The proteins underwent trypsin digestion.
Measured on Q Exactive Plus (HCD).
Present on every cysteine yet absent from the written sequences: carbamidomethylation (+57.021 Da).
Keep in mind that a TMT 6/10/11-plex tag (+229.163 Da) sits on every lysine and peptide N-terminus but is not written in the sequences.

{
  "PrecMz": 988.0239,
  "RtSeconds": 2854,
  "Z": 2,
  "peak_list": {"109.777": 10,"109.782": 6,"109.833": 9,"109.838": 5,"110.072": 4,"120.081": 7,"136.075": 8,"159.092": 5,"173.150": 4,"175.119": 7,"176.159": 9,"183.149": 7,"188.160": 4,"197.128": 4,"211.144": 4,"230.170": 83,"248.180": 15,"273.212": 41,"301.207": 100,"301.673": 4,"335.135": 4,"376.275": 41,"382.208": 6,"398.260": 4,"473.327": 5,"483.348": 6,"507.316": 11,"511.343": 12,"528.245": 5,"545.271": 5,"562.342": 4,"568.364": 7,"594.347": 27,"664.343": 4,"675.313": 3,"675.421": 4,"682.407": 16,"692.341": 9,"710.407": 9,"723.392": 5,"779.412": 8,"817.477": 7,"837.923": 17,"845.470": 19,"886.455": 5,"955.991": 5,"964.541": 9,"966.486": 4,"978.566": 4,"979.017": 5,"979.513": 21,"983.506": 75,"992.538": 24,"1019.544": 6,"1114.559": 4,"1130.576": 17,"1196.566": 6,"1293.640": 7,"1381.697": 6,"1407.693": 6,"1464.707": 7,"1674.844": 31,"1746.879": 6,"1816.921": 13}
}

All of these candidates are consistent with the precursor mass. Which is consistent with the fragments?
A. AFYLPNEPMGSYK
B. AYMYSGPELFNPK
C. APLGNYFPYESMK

The answer is C. Count the b and y ions that match: 4 for A, 5 for B and 20 for C.

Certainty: 99%
Fragment matches:
- y1, 376.275
- y2, 507.316
- y3, 594.347
- y4, 723.392
- y5, 886.455
- y6, 983.506
- y7, 1130.576
- y8, 1293.640
- y9, 1407.693
- y10, 1464.707
- y12, 1674.844
- y12(2+), 837.923
- b1, 301.207
- b2, 398.260
- b3, 511.343
- b4, 568.364
- b5, 682.407
- b6, 845.470
- b7, 992.538
- b10, 1381.697
- y6-17, 966.486
- a1, 273.212
- a3, 483.348
- a6, 817.477
- a7, 964.541
- prec-18(2+), 979.017
- prec-17(2+), 979.513
- int(PL-28), 183.149
- int(PL), 211.144
- int(GNY), 335.135
- int(PLGN), 382.208
- int(PLGNY), 545.271
- int(PLGNYF), 692.341
- immonium F, 120.081
- immonium Y, 136.075
- whole tag, 230.170